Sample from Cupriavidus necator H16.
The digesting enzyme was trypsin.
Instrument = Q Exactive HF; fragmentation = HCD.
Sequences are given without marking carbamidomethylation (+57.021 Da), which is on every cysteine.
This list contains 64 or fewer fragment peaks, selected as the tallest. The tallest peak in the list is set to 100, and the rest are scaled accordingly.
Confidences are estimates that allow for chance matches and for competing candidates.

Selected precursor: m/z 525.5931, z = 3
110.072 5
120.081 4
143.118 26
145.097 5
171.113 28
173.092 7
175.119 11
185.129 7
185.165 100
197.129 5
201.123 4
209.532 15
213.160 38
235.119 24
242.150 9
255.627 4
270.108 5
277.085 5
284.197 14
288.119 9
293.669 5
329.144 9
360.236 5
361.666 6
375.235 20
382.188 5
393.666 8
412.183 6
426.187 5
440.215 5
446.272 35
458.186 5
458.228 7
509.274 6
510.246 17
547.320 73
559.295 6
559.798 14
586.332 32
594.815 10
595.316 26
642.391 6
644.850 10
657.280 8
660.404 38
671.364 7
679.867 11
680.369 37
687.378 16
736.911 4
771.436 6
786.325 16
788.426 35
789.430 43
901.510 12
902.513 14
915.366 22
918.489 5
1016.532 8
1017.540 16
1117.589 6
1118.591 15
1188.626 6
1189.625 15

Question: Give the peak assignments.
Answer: 175.12 [y1], 375.24 [y3], 446.27 [y4], 547.32 [y5], 660.40 [y6], 918.49 [y8], 235.12 [b2], 382.19 [b3], 510.25 [b4], 255.63 [b4(2+)], 657.28 [b5], 329.14 [b5(2+)], 786.33 [b6], 393.67 [b6(2+)], 915.37 [b7], 458.19 [b7(2+)], 642.39 [y6-H2O], 771.44 [y7-H2O], 110.07 [imm(H)], 120.08 [imm(F)]

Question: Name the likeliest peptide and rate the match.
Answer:
#1 PHFQM(+15.99)EELTASIR 99%

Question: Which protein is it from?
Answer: Type VI secretion system contractile sheath large subunit (tssC, Q0JYF9), residues 481 to 493.